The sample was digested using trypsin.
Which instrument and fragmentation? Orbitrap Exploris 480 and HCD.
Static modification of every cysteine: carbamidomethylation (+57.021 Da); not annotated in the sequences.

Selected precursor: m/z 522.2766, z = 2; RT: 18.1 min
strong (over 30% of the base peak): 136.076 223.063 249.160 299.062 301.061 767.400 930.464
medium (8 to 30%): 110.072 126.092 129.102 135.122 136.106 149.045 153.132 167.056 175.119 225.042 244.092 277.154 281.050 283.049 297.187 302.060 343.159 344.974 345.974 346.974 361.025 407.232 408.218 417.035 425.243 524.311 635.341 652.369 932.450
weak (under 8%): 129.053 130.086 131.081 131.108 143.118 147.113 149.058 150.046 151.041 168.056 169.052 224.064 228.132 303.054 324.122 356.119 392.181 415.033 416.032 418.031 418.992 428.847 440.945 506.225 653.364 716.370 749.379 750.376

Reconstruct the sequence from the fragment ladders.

Precursor: m/z 522.2766; charge: 2+; neutral mass: 1042.539 Da.

Starting from water plus a proton (19.018), the y series reads from the C-terminus:
y1 153.132: +134.114 = K(+6.02)
y3 297.187: +144.055 = a gap (could be G + S, in either order)
y4 425.243: +128.056 = Q
y5 524.311: +99.068 = V
y6 652.369: +128.058 = Q
y7 767.400: +115.031 = D
y8 930.464: +163.064 = Y
Subtracting the last y ion from MH+: 113.08 = L/I

The b-ion series, read from the N-terminus, with a start of 1.007 (one proton):
b2 277.154: +276.147 = a gap (could be L/I + Y, in either order)
b3 392.181: +115.027 = D

The steps fix LYDQVQ(144.055 Da)K[Label:13C(6)], where a mass stands for residues that they leave open. Mass does not tell L from I, so L stands for either.

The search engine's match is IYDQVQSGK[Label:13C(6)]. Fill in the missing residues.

144.055: SG, 144.053 by calculation
The peptide's calculated mass is 1042.539 Da.

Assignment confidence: very strong, 99%
Annotation:
y1-H2O 135.122
Y immonium 136.076
y1-NH3 136.106
y1 153.132
internal-QV 228.132
internal-DQ 244.092
a2 249.160
b2 277.154
y3 297.187
internal-DQV 343.159
b3 392.181
y4-H2O 407.232
y4-NH3 408.218
y4 425.243
internal-YDQV 506.225
y5 524.311
y6-NH3 635.341
y6 652.369
y7-H2O 749.379
y7-NH3 750.376
y7 767.400
y8 930.464